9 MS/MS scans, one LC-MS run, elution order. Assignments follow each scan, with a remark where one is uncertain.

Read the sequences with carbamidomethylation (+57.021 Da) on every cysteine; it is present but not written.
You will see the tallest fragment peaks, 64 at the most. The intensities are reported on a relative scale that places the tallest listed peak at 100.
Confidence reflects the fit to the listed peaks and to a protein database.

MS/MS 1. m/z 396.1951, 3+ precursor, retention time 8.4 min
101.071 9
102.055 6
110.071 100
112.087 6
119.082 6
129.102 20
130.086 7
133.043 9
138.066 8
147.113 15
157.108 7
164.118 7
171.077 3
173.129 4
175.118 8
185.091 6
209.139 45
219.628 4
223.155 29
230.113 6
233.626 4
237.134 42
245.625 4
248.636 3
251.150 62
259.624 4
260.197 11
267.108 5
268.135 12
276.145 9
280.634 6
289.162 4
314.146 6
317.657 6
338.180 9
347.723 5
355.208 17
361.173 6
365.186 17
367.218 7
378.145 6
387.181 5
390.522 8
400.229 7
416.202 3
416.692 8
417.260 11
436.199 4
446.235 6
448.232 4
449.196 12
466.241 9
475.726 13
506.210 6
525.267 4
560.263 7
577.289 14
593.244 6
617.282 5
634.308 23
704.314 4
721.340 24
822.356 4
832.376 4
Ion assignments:
- 101.071: Imm-Q
- 110.071: Imm-H
- 112.087: Imm-R-NH3
- 129.102: y1-H2O
- 130.086: y1-NH3
- 133.043: Imm-C(cam)
- 147.113: y1
- 209.139: a2
- 230.113: internal TQ
- 233.626: b4^2
- 237.134: b2
- 268.135: b5-H2O^2
- 280.634: y4-NH3^2
- 317.657: y5^2
- 338.180: b3
- 361.173: y6^2
- 390.522: prec-NH3^3
- 400.229: y3-NH3
- 416.202: y7-H2O^2
- 416.692: y7-NH3^2
- 417.260: y3
- 448.232: b4-H2O
- 466.241: b4
- 475.726: y8^2
- 525.267: y9^2
- 560.263: y4-NH3
- 577.289: y4
- 617.282: y5-NH3
- 634.308: y5
- 704.314: y6-NH3
- 721.340: y6
- 832.376: y7-NH3
Peptide matches:
#1 HVTQSGCNRK | near certain
Mods: only the fixed ones; Chemical formula: C46H79N19O16S; Monoisotopic mass: 1185.5673 Da; Bond coverage: 8 of 9; Observed mass: 1185.563 Da; Residues the ladder does not order: N8-R9

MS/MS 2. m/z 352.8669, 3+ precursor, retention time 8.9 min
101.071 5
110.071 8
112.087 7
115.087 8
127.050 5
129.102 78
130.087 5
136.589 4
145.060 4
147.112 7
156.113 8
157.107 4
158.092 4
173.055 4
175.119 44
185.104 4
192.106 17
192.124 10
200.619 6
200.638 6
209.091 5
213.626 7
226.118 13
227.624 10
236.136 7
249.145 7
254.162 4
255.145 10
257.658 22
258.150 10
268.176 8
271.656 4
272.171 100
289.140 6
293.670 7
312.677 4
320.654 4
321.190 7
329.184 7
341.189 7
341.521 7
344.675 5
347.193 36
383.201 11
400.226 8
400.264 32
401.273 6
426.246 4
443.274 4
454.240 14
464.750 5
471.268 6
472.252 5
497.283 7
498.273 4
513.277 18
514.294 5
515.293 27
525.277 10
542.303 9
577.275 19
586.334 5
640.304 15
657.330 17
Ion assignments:
- 112.087: Imm-R-NH3
- 136.589: y2^2
- 157.107: y1-H2O
- 158.092: y1-NH3
- 175.119: y1
- 192.106: b3-NH3^2
- 192.124: y3-NH3^2
- 200.619: b3^2
- 200.638: y3^2
- 227.624: b4-NH3^2
- 236.136: b4^2
- 249.145: y4-H2O^2
- 254.162: y2-H2O
- 255.145: y2-NH3
- 258.150: y4^2
- 268.176: b2-NH3
- 271.656: b5^2
- 272.171: y2
- 293.670: y5^2
- 320.654: b6-NH3^2
- 329.184: y6^2
- 347.193: prec-NH3^3
- 383.201: b3-NH3
- 400.226: b3
- 400.264: y3
- 443.274: a4
- 454.240: b4-NH3
- 464.750: y8^2
- 471.268: b4
- 497.283: y4-H2O
- 498.273: y4-NH3
- 515.293: y4
- 525.277: b5-NH3
- 542.303: b5
- 586.334: y5
- 640.304: b6-NH3
- 657.330: b6
Peptide matches:
#1 KRDAADKPR | near certain
Mods: none; Chemical formula: C43H77N17O14; Monoisotopic mass: 1055.5836 Da; Bond coverage: 7 of 8; Observed mass: 1055.579 Da; Residues the ladder does not order: R2-D3

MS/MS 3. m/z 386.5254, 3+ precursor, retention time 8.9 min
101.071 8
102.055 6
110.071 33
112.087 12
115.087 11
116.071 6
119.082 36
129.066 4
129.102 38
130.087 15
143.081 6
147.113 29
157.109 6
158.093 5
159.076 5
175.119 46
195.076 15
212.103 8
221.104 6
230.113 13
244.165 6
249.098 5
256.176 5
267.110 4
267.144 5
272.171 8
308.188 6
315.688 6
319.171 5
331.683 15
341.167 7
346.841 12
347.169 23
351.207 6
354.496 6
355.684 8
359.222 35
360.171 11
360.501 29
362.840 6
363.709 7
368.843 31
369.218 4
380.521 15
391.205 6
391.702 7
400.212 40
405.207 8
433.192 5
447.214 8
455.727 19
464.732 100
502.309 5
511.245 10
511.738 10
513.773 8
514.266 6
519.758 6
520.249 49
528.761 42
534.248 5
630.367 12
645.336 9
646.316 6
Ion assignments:
- 101.071: Imm-Q
- 102.055: Imm-E
- 110.071: Imm-H
- 112.087: Imm-R-NH3
- 157.109: y1-H2O
- 158.093: y1-NH3
- 175.119: y1
- 212.103: b2-H2O
- 230.113: b2
- 249.098: internal EH-H2O
- 267.110: internal EH
- 267.144: y6^3
- 331.683: y5^2
- 380.521: prec-H2O^3
- 391.205: y6-H2O^2
- 391.702: y6-NH3^2
- 400.212: y6^2
- 405.207: y3
- 455.727: y7-H2O^2
- 464.732: y7^2
- 519.758: y8-H2O^2
- 520.249: y8-NH3^2
- 528.761: y8^2
- 645.336: y5-NH3
Peptide matches:
#1 TQEHTRTER | near certain
Mods: none; Chemical formula: C45H76N18O18; Monoisotopic mass: 1156.5585 Da; Bond coverage: 6 of 8; Observed mass: 1156.554 Da; Residues the ladder does not order: T5-R6, T7-E8

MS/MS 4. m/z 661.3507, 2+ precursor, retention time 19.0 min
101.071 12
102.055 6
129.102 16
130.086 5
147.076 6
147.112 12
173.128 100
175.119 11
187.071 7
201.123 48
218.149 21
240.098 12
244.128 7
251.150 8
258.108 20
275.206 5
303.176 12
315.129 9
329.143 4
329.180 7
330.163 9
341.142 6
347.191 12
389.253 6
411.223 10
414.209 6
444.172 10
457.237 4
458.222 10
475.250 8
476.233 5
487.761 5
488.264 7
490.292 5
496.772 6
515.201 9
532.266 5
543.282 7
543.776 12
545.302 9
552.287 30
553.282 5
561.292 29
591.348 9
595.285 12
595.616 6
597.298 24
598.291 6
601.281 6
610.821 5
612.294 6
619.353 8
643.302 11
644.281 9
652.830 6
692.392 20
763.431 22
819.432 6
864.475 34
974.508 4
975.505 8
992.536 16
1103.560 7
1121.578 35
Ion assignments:
- 101.071: Imm-Q
- 102.055: Imm-E
- 129.102: y1-H2O
- 130.086: y1-NH3
- 147.112: y1
- 173.128: a2
- 201.123: b2
- 240.098: internal EQ-H2O
- 258.108: internal EQ
- 275.206: y2
- 330.163: b3
- 389.253: y3
- 458.222: b4
- 487.761: y9-H2O^2
- 488.264: y9-NH3^2
- 490.292: y4
- 496.772: y9^2
- 552.287: y10-H2O^2
- 561.292: y10^2
- 591.348: y5
- 610.821: y11^2
- 612.294: b6-H2O
- 652.830: prec-NH3^2
- 692.392: y6
- 763.431: y7
- 864.475: y8
- 975.505: y9-NH3
- 992.536: y9
- 1103.560: y10-H2O
- 1121.578: y10
Peptide matches:
#1 TVEQTATTTNKK | near certain
Mods: none; Chemical formula: C54H96N16O22; Monoisotopic mass: 1320.6885 Da; Bond coverage: 11 of 11; Observed mass: 1320.687 Da; Residues the ladder does not order: none

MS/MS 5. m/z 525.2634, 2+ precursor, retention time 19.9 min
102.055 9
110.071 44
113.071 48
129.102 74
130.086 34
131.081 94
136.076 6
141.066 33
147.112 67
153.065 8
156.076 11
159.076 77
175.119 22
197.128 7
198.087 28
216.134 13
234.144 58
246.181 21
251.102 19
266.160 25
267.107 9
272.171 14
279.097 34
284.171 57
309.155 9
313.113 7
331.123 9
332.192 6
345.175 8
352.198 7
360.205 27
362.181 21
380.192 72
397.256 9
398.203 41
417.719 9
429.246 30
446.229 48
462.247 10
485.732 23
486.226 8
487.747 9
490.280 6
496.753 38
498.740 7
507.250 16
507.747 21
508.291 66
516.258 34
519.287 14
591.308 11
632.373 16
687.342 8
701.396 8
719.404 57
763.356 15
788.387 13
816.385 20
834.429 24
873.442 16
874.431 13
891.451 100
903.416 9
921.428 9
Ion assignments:
- 102.055: Imm-E
- 129.102: y1-H2O
- 130.086: y1-NH3
- 131.081: a2
- 141.066: b2-H2O
- 147.112: y1
- 159.076: b2
- 198.087: b3-H2O
- 216.134: y2-H2O
- 234.144: y2
- 313.113: b4-H2O
- 331.123: b4
- 345.175: y3-H2O
- 360.205: y6^2
- 417.719: y7^2
- 446.229: y8^2
- 487.747: y9-H2O^2
- 496.753: y9^2
- 516.258: prec-H2O^2
- 519.287: y4
- 632.373: y5
- 687.342: b7
- 701.396: y6-H2O
- 719.404: y6
- 788.387: a8
- 816.385: b8
- 834.429: y7
- 873.442: y8-H2O
- 874.431: y8-NH3
- 891.451: y8
- 903.416: b9
Peptide matches:
#1 GTGDSLRESK | near certain
Mods: none; Chemical formula: C41H72N14O18; Monoisotopic mass: 1048.5149 Da; Bond coverage: 9 of 9; Observed mass: 1048.512 Da; Residues the ladder does not order: none

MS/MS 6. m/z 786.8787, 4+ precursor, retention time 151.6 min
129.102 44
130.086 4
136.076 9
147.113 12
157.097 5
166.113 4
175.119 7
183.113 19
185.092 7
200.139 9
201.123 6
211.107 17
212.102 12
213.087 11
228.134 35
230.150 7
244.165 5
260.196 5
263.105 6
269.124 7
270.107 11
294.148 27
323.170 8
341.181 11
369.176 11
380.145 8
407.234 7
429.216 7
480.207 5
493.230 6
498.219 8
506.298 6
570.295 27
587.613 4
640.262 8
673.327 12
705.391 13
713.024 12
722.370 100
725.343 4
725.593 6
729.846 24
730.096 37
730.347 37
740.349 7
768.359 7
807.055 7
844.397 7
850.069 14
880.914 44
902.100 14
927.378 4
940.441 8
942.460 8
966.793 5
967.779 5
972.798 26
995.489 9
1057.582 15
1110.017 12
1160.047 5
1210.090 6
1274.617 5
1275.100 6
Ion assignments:
- 166.113: y2^2
- 175.119: y1
- 200.139: a2
- 211.107: b2-NH3
- 228.134: b2
- 270.107: internal PDG
- 369.176: internal PDGV
- 480.207: b5-NH3
- 498.219: internal PDGVE
- 587.613: y16^3
- 725.343: b7
- 729.846: y27^4
- 730.096: y27^4+i
- 730.347: y27^4+2i
- 740.349: y20^3
- 807.055: y22^3
- 850.069: y23^3
- 880.914: y16^2
- 902.100: y25^3
- 940.441: y26^3
- 972.798: y27^3
- 995.489: y18^2
- 1110.017: y20^2
Peptide matches:
#1 LNPDGVETVNDTKPELNVASSEGGEMERR picked at isotope +1 | very likely
Mods: none; Chemical formula: C128H211N39O51S; Monoisotopic mass: 3142.4837 Da; Bond coverage: 10 of 28; Observed mass: 3143.486 Da (M+1 peak); Residues the ladder does not order: L1-N2, G5-V6, T8-V9, N10-D11, T12-K13, P14-E27

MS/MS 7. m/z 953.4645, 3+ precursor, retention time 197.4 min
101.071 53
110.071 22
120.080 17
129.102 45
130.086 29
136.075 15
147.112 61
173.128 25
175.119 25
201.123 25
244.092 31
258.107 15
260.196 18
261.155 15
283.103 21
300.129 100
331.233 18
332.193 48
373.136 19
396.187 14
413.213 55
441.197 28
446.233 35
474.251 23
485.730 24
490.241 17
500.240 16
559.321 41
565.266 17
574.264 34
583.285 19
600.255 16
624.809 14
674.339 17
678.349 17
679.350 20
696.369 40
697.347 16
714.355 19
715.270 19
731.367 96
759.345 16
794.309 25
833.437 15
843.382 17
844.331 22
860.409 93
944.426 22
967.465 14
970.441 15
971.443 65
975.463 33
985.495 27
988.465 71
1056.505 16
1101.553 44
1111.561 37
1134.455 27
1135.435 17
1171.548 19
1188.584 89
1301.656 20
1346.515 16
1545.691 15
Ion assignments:
- 101.071: Imm-Q
- 129.102: y1-H2O
- 130.086: y1-NH3
- 147.112: y1
- 173.128: internal LS-CO
- 201.123: internal LS
- 244.092: internal QD
- 258.107: internal EQ
- 283.103: b3-NH3
- 300.129: b3
- 332.193: y3
- 373.136: internal EQD
- 396.187: b4-NH3
- 413.213: b4
- 446.233: y4
- 485.730: y9-H2O^2
- 500.240: b5
- 559.321: y5
- 583.285: b6-H2O
- 674.339: y6
- 696.369: b7-H2O
- 697.347: b7-NH3
- 731.367: y7
- 843.382: y8-NH3
- 860.409: y8
- 971.443: y9-NH3
- 988.465: y9
- 1101.553: y10
- 1171.548: y11-NH3
- 1188.584: y11
- 1301.656: y12
Peptide matches:
#1 NGQLSTINGVAEQDELSLQEGDLNGQK picked at isotope +1 | likely
#2 NGQLSTIN(+0.98)GVAEQDELSLQEGDLNGQK | long shot
Observed mass: 2857.372 Da (M+1 peak)

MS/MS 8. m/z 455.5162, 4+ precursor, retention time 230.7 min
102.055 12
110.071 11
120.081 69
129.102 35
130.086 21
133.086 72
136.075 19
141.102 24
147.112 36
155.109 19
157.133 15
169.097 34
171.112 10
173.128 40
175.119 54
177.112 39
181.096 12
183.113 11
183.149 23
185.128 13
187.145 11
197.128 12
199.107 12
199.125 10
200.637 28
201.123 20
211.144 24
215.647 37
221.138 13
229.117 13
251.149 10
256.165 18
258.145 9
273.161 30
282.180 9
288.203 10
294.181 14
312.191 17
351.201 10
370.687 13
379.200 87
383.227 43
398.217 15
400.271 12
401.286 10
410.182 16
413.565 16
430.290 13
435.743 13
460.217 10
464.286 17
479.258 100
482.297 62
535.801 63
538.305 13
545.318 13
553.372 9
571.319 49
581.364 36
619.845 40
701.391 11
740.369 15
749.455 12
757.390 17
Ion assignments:
- 141.102: internal PA-CO
- 157.133: internal LA-CO
- 169.097: internal PA
- 171.112: internal AV
- 173.128: internal IS-CO
- 175.119: y1
- 181.096: internal PT-H2O
- 183.113: internal IS-H2O
- 183.149: internal LP-CO
- 185.128: internal LA
- 197.128: b2
- 199.107: internal PT
- 201.123: internal IS
- 211.144: internal LP
- 215.647: y3^2
- 273.161: y4^2
- 282.180: internal PAI
- 294.181: internal PTL-H2O
- 312.191: internal PTL
- 370.687: y6-NH3^2
- 379.200: y6^2
- 383.227: internal PTLA
- 413.565: y11^3
- 430.290: y3
- 435.743: y7^2
- 464.286: b5-H2O
- 479.258: y8^2
- 482.297: b5
- 535.801: y9^2
- 545.318: y4
- 553.372: a6
- 571.319: y10^2
- 581.364: b6
- 619.845: y11^2
- 740.369: y6-NH3
- 749.455: b8
- 757.390: y6
Peptide matches:
#1 VPTLAVPAISLPDDVRR | near certain
Mods: none; Chemical formula: C81H139N23O24; Monoisotopic mass: 1818.0363 Da; Bond coverage: 11 of 16; Observed mass: 1818.036 Da; Residues the ladder does not order: V1-P2, T3-A5, P12-D13, V15-R16

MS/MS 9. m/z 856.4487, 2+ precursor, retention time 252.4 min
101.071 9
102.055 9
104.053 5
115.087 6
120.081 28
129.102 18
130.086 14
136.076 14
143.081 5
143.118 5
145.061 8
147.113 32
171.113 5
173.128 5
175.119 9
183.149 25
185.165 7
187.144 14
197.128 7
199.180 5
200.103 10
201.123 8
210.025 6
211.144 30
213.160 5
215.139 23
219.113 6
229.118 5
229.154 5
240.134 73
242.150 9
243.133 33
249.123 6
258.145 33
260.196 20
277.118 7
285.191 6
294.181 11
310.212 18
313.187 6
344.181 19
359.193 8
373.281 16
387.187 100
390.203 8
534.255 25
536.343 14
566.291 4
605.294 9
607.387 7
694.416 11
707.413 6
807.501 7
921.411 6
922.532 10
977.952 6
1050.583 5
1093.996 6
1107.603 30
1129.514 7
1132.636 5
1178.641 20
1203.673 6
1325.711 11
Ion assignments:
- 101.071: Imm-Q
- 102.055: Imm-E
- 120.081: Imm-F
- 129.102: y1-H2O
- 130.086: y1-NH3
- 136.076: Imm-Y
- 145.061: b1
- 147.113: y1
- 173.128: internal LS-CO
- 201.123: internal LS
- 215.139: internal LE-CO
- 219.113: internal FA
- 229.118: internal DL
- 240.134: b2-H2O
- 243.133: internal LE
- 249.123: internal EF-CO
- 258.145: b2
- 260.196: y2
- 277.118: internal EF
- 359.193: a3
- 373.281: y3
- 387.187: b3
- 390.203: internal LEF
- 534.255: b4
- 536.343: y4
- 605.294: b5
- 694.416: y6
- 807.501: y7
- 922.532: y8
- 1050.583: y9
- 1107.603: y10
- 1178.641: y11
- 1325.711: y12
Peptide matches:
#1 (+43.01)-TLEFAGQDLSAYLLK | near certain
Mods: carbamylation on the N-terminus; Chemical formula: C78H122N18O25; Monoisotopic mass: 1710.8829 Da; Bond coverage: 13 of 14; Observed mass: 1710.883 Da; Residues the ladder does not order: S10-A11

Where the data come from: This one is from Homo sapiens. Experimental condition: material: cell line; strain: TYKNUCP. Protease for the digest: trypsin. The technique used to fragment the peptides was HCD.